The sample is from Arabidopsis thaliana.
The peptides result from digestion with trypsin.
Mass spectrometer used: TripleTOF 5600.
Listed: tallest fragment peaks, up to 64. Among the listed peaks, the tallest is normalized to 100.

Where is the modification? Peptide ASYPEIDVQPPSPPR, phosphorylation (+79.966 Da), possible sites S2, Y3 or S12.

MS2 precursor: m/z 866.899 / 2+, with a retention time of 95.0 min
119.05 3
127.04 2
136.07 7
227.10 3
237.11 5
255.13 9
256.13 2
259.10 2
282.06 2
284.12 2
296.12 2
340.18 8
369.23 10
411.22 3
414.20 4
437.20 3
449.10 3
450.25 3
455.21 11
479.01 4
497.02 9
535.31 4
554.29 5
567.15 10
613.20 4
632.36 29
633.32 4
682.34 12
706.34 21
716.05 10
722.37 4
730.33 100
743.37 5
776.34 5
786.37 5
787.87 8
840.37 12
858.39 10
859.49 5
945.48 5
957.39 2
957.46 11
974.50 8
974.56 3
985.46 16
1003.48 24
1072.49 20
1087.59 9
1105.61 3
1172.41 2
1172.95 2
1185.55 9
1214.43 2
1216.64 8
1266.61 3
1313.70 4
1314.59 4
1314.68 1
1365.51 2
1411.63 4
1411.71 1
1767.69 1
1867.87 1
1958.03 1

y12++ at 706.34, y6 at 730.33 and b9 at 1003.48: consistent with S12, not with Y3. y12++ at 706.34, y6 at 730.33 and b9 at 1003.48 can be matched with the modification on S12, but not with it on S2. S12 carries the modification: ASYPEIDVQPPS[Phospho]PPR.

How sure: 0.99
Ions assigned: 136.07 (imm Y) | 340.18 (int. PEI) | 455.21 (int. PEID) | 554.29 (int. PEIDV) | 632.36 (y6-H3PO4) | 682.34 (int. PEIDVQ) | 706.34 (y12++) | 730.33 (y6) | 776.34 (b7) | 787.87 (y13++) | 840.37 (y7-H2O) | 858.39 (y7) | 859.49 (y8-H3PO4) | 957.46 (y8) | 974.50 (y9-H3PO4) | 985.46 (b9-H2O) | 1003.48 (b9) | 1072.49 (y9) | 1087.59 (y10-H3PO4) | 1216.64 (y11-H3PO4) | 1266.61 (b12-H3PO4) | 1313.70 (y12-H3PO4) | 1314.59 (y11)